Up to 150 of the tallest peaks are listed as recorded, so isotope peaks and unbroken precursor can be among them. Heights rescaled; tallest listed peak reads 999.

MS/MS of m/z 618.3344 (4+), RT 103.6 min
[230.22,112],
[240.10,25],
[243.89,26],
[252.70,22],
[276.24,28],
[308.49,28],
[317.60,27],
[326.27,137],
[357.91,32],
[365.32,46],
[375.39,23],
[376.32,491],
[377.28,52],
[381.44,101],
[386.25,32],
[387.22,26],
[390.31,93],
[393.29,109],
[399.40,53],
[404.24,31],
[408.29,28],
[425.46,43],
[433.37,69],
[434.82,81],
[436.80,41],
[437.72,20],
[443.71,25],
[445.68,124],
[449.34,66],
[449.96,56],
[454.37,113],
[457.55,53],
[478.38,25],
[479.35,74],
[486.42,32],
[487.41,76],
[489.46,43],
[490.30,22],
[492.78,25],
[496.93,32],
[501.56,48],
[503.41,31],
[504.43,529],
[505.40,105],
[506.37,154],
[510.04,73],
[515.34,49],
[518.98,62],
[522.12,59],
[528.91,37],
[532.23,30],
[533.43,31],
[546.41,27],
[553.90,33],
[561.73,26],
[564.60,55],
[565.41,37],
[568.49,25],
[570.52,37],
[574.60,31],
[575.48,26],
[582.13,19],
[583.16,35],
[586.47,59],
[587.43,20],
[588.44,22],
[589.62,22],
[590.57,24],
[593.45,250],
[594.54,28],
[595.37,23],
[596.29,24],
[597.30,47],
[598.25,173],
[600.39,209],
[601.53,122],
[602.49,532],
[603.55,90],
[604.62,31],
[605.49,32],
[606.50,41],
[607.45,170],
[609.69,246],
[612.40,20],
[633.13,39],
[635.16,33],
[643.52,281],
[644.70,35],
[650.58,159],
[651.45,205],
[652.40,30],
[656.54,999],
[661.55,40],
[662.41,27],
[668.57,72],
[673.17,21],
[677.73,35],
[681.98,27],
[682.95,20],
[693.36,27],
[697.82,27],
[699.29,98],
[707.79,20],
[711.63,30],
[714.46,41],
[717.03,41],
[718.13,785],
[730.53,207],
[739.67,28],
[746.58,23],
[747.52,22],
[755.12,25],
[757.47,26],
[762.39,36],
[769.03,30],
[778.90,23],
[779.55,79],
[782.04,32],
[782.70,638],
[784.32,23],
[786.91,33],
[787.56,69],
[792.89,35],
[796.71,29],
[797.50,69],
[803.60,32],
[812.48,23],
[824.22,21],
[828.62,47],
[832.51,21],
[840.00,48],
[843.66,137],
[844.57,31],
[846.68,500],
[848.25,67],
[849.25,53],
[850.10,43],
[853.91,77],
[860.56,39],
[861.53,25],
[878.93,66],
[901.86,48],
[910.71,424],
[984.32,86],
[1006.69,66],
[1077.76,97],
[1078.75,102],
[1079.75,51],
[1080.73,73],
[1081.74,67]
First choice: (+229.16)-QEQVTAAVAHAVEQQM(+15.99)QK(+229.16) (high, 99%)
Error: +1.4 ppm | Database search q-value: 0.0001 | Precursor neutral mass: 2469.308 Da
Labelled peaks: 326.27 y3^2 | 376.32 y1 | 377.28 y1 iso1 | 390.31 y4^2 | 454.37 y5^2 | 504.43 y2 | 505.40 y2 iso1 | 651.45 y3 | 652.40 y3 iso1 | 714.46 b4 | 718.13 b12^2 | 779.55 y4 | 782.70 b13^2 | 846.68 b14^2 | 910.71 b15^2

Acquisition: Organism: Homo sapiens. Recorded for this sample: run type: fraction series; strain: Jurkat; material: cells; health: T-cell acute lymphoblastic leukemia cell line; time: 4 hours; tmt channels: vehicle (DMSO) x3, ALV1 1 µM, ALV2 1 µM; fraction: 19. Enzyme: trypsin. Instrument and fragmentation method: Orbitrap Fusion Lumos, CID. The fragment scans are low resolution (about ±0.5 m/z).